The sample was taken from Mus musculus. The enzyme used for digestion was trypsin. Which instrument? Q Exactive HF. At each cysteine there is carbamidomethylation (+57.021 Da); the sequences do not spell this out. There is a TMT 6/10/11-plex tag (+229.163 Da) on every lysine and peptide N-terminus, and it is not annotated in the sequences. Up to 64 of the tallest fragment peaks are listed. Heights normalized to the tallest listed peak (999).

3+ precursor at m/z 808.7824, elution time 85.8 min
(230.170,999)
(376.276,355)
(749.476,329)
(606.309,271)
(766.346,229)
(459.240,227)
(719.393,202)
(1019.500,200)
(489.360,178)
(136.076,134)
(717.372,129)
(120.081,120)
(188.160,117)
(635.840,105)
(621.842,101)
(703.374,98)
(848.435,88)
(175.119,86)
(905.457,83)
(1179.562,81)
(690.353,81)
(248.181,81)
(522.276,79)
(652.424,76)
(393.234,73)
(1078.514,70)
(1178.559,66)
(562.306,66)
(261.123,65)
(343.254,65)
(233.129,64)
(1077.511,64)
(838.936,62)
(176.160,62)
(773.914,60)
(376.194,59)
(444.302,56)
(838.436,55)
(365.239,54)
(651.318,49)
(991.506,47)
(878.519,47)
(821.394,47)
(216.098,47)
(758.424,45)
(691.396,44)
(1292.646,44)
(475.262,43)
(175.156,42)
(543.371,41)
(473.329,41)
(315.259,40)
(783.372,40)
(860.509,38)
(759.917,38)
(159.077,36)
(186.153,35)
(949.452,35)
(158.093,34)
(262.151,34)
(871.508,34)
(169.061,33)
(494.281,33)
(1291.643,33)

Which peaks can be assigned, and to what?
y1 +K: 376.276
y2 +L: 489.360
y3 +Y: 652.424
y4 +P: 749.476
y5 +E: 878.519
b1 +Y: 393.234
b2 +E: 522.276
b3 +E: 651.318
b4 +D: 766.346
b5²⁺ +K: 562.306
b6²⁺ +F: 635.840
b7²⁺ +Y: 717.372
b8²⁺ +L: 773.914
b9²⁺ +E: 838.436
y5-H2O: 860.509
a1: 365.239
a2: 494.281
Imm-F: 120.081
Imm-Y: 136.076
whole tag: 230.170
b9²⁺ 13C: 838.936

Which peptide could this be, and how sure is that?
YEEDKFYLEPYLK
Estimated confidence: 0.99

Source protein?
Cytochrome b-c1 complex subunit 7 (Uqcrb, Q9D855), residues 84 to 96.

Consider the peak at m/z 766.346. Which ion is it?
m/z 766.346 is due to b4, that is, the first 4 residues (YEED), charge 1+.